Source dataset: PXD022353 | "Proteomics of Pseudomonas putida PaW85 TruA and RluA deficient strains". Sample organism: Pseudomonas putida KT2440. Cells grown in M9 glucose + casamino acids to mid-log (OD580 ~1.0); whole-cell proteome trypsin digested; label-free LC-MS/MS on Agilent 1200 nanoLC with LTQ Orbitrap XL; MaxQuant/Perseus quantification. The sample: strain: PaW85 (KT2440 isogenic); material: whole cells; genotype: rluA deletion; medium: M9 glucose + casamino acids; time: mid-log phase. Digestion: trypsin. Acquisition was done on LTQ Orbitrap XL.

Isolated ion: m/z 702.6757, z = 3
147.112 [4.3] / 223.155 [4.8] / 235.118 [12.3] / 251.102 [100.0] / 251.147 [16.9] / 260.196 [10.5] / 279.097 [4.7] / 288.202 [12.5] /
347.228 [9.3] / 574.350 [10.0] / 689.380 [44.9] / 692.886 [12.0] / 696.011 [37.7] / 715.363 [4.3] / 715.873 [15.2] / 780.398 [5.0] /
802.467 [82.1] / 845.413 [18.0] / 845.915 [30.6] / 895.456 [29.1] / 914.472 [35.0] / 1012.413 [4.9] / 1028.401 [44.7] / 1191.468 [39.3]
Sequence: DYNNSRYDYILDNLSLK (0.75); else DYNNSRYDYIIDNLSLK (0.25)
I/L variants: identical fragment masses.
Neutral mass: 2105.005 Da
Ions assigned for the leading candidate:
m/z 147.112: y1
m/z 251.102: a2
m/z 260.196: y2
m/z 279.097: b2
m/z 347.228: y3
m/z 574.350: y5
m/z 689.380: y6
m/z 802.467: y7
m/z 914.472: y15++
m/z 1028.401: b8
m/z 1191.468: b9